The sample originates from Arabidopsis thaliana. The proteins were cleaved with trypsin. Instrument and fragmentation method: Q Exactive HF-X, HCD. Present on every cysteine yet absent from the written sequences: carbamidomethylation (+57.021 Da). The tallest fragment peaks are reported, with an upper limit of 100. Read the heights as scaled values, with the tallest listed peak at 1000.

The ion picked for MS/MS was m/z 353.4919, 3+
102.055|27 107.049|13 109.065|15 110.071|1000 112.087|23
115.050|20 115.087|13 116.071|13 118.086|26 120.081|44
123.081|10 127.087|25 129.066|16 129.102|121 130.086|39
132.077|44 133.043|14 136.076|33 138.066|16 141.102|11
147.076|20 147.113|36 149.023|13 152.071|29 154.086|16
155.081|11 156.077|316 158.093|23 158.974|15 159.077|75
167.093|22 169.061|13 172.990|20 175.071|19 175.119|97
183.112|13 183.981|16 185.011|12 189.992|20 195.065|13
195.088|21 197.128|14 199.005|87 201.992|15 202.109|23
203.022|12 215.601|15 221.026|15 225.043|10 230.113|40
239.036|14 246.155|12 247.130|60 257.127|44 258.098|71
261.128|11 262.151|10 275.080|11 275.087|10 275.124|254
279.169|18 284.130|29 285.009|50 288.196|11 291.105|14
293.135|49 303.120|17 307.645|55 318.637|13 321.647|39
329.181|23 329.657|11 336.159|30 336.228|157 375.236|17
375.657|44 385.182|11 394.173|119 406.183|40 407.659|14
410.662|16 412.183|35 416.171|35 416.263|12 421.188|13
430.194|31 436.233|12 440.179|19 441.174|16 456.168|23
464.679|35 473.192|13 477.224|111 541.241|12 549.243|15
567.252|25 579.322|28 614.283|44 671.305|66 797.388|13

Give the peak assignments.
- immonium H, 110.07
- immonium R-NH3, 112.09
- immonium C(cam), 133.04
- y(1)-NH3, 158.09
- y(1), 175.12
- y(2), 246.16
- y(5)++, 307.65
- y(6)++, 336.16
- y(3), 406.18
- y(7)-NH3++, 407.66
- y(7)++, 416.17
- y(8)-NH3++, 464.68
- y(8)++, 473.19
- y(4), 477.22
- y(5), 614.28
- y(6), 671.31

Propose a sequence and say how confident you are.
INCGHACAR
Est. probability: 99%